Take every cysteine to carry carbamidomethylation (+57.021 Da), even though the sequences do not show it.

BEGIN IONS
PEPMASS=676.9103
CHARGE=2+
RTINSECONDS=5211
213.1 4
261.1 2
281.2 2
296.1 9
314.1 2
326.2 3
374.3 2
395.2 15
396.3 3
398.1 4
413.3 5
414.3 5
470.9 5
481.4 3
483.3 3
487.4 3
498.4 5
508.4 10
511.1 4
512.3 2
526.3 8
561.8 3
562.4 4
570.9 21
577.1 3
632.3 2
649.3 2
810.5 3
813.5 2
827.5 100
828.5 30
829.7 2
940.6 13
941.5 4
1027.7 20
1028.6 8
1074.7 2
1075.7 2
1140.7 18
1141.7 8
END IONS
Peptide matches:
1. LVLSLPNELINK (secure, 99%)
Chemical formula: C62H109N15O18 | Theoretical neutral mass: 1351.8075 Da | Precursor mass error: -1.1 ppm | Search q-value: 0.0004 | Source protein: Magnesium transporter MgtE (mgtE, Q600H0) | Residues: 73-84 | Protein's organism: Mesomycoplasma hyopneumoniae | Measured neutral mass: 1351.806 Da | Residues the ladder does not order: L1-V2, P6-E8, N11-K12
Annotation: b2 (213.1), y2 (261.1), b3 (326.2), y3 (374.3), b4-H2O (395.2), b4-H2O iso1 (396.3), b4 (413.3), y8++ (470.9), y4 (487.4), a5 (498.4), b5-H2O (508.4), b5 (526.3), y10++ (570.9), y7-NH3 (810.5), y7 (827.5), y7 iso1 (828.5), y8 (940.6), y8 iso1 (941.5), y9 (1027.7), y9 iso1 (1028.6), b10-H2O (1074.7), b10-NH3 (1075.7), y10 (1140.7), y10 iso1 (1141.7)

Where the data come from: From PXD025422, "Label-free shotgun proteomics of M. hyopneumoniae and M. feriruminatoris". Species listed for the study: Mesomycoplasma hyopneumoniae 232 and Mycoplasma feriruminatoris. Recorded for this sample: strain: 232; material: cells; medium: Hayflick medium without glucose with 0.5% sodium pyruvate; time: 48 h growth. Proteolysis was carried out with trypsin. The mass spectrometer used was LTQ Orbitrap Velos, with CID as the fragmentation method. Low-resolution MS/MS; allow 0.5 m/z on fragment masses.